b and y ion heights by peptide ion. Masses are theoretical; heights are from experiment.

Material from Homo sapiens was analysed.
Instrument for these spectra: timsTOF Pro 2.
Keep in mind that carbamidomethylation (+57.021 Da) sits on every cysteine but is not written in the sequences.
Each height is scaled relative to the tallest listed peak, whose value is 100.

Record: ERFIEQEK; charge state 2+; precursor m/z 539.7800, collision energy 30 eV
404.214|100.0 (y3)
675.346|90.9 (b5)
803.405|73.4 (b6)
932.447|63.6 (b7)
533.257|60.4 (y4)
546.303|48.0 (b4)
433.219|41.6 (b3)

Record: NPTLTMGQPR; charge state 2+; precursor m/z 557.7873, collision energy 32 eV
903.472|100.0 (y8)
1000.524|93.6 (y9)
588.292|55.0 (y5)
689.340|43.3 (y6)
802.424|37.4 (y7)
457.252|35.7 (y4)

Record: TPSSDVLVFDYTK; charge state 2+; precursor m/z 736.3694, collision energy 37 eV
885.472|100.0 (y7)
286.140|81.0 (b3)
673.319|69.2 (y5)
411.224|65.0 (y3)
984.540|59.5 (y8)
373.172|55.7 (b4)
526.251|46.7 (y4)
587.267|46.4 (b6)
199.108|46.0 (b2)
700.351|41.9 (b7)
946.488|39.5 (b9)
488.199|37.4 (b5)
1099.567|29.4 (y9)
1186.599|28.7 (y10)
1325.626|28.7 (b12)
799.420|28.0 (b8)
1273.631|24.2 (y11)
772.388|21.4 (y6)
1061.515|15.2 (b10)
1224.578|14.9 (b11)
1370.684|3.1 (y12)

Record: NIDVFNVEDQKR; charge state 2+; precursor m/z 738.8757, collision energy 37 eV
1249.617|100.0 (y10)
442.230|95.8 (b4)
589.298|90.9 (b5)
343.161|88.5 (b3)
888.453|70.9 (y7)
1035.522|55.2 (y8)
431.272|54.5 (y3)
675.342|53.3 (y5)
774.410|53.3 (y6)
802.409|52.1 (b7)
703.341|50.9 (b6)

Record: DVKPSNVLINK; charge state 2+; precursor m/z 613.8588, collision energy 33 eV
884.520|100.0 (y8)
853.478|92.5 (b8)
440.250|74.1 (b4)
1012.615|68.4 (y9)
966.562|51.8 (b9)
740.394|46.9 (b7)
374.240|39.9 (y3)
787.467|31.6 (y7)
261.156|22.4 (y2)
700.435|14.0 (y6)

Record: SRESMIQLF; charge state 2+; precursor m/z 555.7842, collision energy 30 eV
591.255|100.0 (b5)
373.183|85.8 (b3)
832.398|79.7 (b7)
407.229|65.5 (y3)
279.170|58.9 (y2)
945.482|25.9 (b8)
704.340|20.8 (b6)

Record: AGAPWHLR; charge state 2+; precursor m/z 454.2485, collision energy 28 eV
288.203|100.0 (y2)
611.341|80.8 (y4)
708.394|70.6 (y5)
779.431|62.2 (y6)
836.453|51.4 (y7)
425.262|46.3 (y3)

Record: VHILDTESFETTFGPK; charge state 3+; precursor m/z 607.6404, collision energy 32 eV
549.303|100.0 (y5)
779.393|95.3 (y7)
808.420|81.1 (b7)
1013.494|71.6 (y9)
463.303|68.1 (b4)
350.219|66.8 (b3)
926.462|66.8 (y8)
578.330|66.3 (b5)
244.166|56.8 (y2)
650.351|55.0 (y6)
1358.611|54.4 (y12)
679.377|53.9 (b6)
1042.520|47.3 (b9)
895.452|38.5 (b8)
1171.563|26.0 (b10)